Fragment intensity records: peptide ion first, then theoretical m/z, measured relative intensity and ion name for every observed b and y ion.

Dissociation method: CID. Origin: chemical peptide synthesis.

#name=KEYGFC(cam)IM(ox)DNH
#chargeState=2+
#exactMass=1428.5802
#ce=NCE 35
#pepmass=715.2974
mz	rel. int. [%]	Ion
258.145	12.5	b2
270.120	35.6	y2
313.153	3.2	b5++
323.137	2.8	y5++
385.147	26.0	y3
393.168	4.0	b6++
403.152	21.5	y6++
421.208	23.8	b3
476.686	4.0	y7++
478.230	13.0	b4
505.197	6.7	y8++
523.228	3.7	b8++
532.182	55.2	y4
580.741	17.7	b9++
586.729	19.7	y9++
625.298	97.9	b5
637.763	12.9	b10++
645.266	42.8	y5
651.250	23.2	y10++
785.329	24.3	b6
805.297	66.9	y6
898.413	56.6	b7
952.365	34.6	y7
1009.387	70.4	y8
1045.448	21.2	b8
1160.475	93.6	b9
1172.450	100.0	y9
1274.518	75.4	b10
1301.493	57.2	y10
//

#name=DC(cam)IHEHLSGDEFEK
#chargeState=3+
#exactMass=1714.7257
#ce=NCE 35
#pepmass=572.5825
mz	rel. int. [%]	Ion
212.116	0.1	y3++
276.065	23.4	b2
276.155	23.4	y2
328.129	0.2	b5++
334.150	0.2	y5++
362.661	1.6	y6++
389.149	3.9	b3
396.658	36.0	b6++
406.177	1.8	y7++
423.224	9.9	y3
453.200	29.0	b7++
462.719	9.6	y8++
496.716	26.3	b8++
525.227	4.1	b9++
526.208	12.1	b4
531.249	7.1	y9++
552.266	19.5	y4
582.741	16.3	b10++
595.770	9.1	y10++
647.262	13.9	b11++
655.250	21.7	b5
664.299	48.7	y11++
667.293	4.8	y5
720.796	68.3	b12++
720.841	68.3	y12++
724.315	39.7	y6
785.317	23.3	b13++
792.309	51.0	b6
800.857	1.1	y13++
811.347	100.0	y7
905.393	4.0	b7
924.431	18.2	y8
992.425	1.1	b8
1049.447	0.4	b9
1061.490	6.7	y9
1164.474	0.9	b10
1190.532	3.6	y10
1293.516	0.4	b11
1440.585	0.2	b12
1440.675	0.2	y12
//

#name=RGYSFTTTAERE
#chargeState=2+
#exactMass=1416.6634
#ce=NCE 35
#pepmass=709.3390
mz	rel. int. [%]	Ion
214.130	0.5	b2
304.162	22.0	y2
377.193	1.5	b3
404.196	0.3	y7++
407.198	0.5	b7++
433.204	2.9	y3
457.722	0.4	b8++
464.225	3.5	b4
477.730	5.6	y8++
493.241	1.2	b9++
504.241	6.1	y4
521.246	1.4	y9++
605.289	7.2	y5
611.294	14.0	b5
631.288	2.4	y11++
635.812	100.0	b11++
712.341	1.6	b6
807.384	8.1	y7
813.389	9.2	b7
914.437	13.7	b8
954.453	11.2	y8
985.474	20.3	b9
1041.485	5.1	y9
1114.516	55.5	b10
1204.548	6.4	y10
1261.570	20.4	y11
1270.617	1.4	b11
//

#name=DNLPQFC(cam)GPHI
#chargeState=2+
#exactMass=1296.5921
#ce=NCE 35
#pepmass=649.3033
mz	rel. int. [%]	Ion
230.077	18.6	b2
269.161	1.8	y2
292.136	0.6	y5++
343.161	17.3	b3
366.214	1.8	y3
423.235	13.2	y4
429.700	0.5	y7++
440.214	1.1	b4
478.226	66.7	y8++
534.768	37.5	y9++
568.273	5.4	b5
583.266	25.1	y5
591.790	3.5	y10++
715.341	5.9	b6
730.334	15.5	y6
858.393	9.6	y7
875.372	6.9	b7
932.393	1.6	b8
955.445	100.0	y8
1029.446	0.1	b9
1068.530	3.3	y9
1166.505	0.4	b10
1182.572	0.1	y10
//

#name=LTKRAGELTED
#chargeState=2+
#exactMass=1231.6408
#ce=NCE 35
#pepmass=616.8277
mz	rel. int. [%]	Ion
215.139	7.0	b2
263.087	6.3	y2
314.200	1.0	b6++
343.234	1.8	b3
364.135	14.6	y3
378.722	6.0	b7++
435.264	16.8	b8++
477.219	50.9	y4
485.788	40.5	b9++
499.335	24.1	b4
509.762	44.3	y9++
550.309	100.0	b10++
560.286	39.5	y10++
570.372	12.2	b5
606.262	0.7	y5
627.394	10.3	b6
663.283	1.7	y6
734.320	5.1	y7
756.436	64.4	b7
869.520	79.8	b8
890.421	19.0	y8
970.568	32.2	b9
1018.516	15.2	y9
1099.611	1.9	b10
1119.564	2.3	y10
//

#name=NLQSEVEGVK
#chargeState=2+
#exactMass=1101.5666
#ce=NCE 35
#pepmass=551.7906
mz	rel. int. [%]	Ion
228.134	23.0	b2
246.181	0.7	y2
303.203	8.8	y3
356.193	24.2	b3
374.198	0.1	y7++
432.245	10.2	y4
438.227	11.8	y8++
443.225	4.6	b4
494.769	11.7	y9++
531.314	10.6	y5
572.267	3.6	b5
660.356	8.2	y6
671.336	3.9	b6
747.388	79.6	y7
800.378	5.1	b7
857.400	7.6	b8
875.447	100.0	y8
956.468	20.3	b9
988.531	0.2	y9
//

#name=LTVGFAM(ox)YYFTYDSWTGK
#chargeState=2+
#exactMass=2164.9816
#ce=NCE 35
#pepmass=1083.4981
mz	rel. int. [%]	Ion
305.182	2.1	y3
371.229	1.7	b4
491.261	9.2	y4
518.297	4.1	b5
578.293	23.9	y5
589.334	3.7	b6
634.285	1.2	y10++
693.320	33.1	y6
715.817	1.3	y11++
736.370	8.9	b7
789.334	4.9	y12++
824.853	8.4	y13++
856.384	40.5	y7
898.387	5.8	y14++
899.433	11.1	b8
926.898	31.7	y15++
957.431	72.5	y8
976.432	100.0	y16++
1026.956	7.3	y17++
1062.496	18.5	b9
1104.500	92.0	y9
1209.565	7.2	b10
1267.563	82.2	y10
1310.613	6.0	b11
1430.626	57.1	y11
1473.676	4.1	b12
1577.662	43.3	y12
1588.703	8.2	b13
1648.699	42.4	y13
1675.735	3.6	b14
1795.767	9.5	y14
1852.789	10.8	y15
1861.814	2.8	b15
1951.857	0.6	y16
1962.862	1.1	b16
//

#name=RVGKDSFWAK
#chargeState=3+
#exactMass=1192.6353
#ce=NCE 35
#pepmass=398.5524
mz	rel. int. [%]	Ion
147.113	21.3	y1
157.103	3.3	b3++
218.150	12.7	y2
221.150	8.6	b4++
256.177	17.0	b2
276.152	4.8	y4++
278.664	100.0	b5++
313.198	44.4	b3
319.668	3.0	y5++
322.180	19.2	b6++
377.182	7.4	y6++
404.229	25.6	y3
441.229	58.4	y7++
441.293	58.4	b4
469.740	1.9	y8++
488.754	9.0	b8++
519.274	2.6	y9++
524.272	50.3	b9++
551.298	39.0	y4
556.320	13.5	b5
638.330	52.0	y5
643.352	1.8	b6
753.357	20.5	y6
790.421	2.7	b7
881.452	0.1	y7
938.473	1.1	y8
1047.537	0.1	b9
//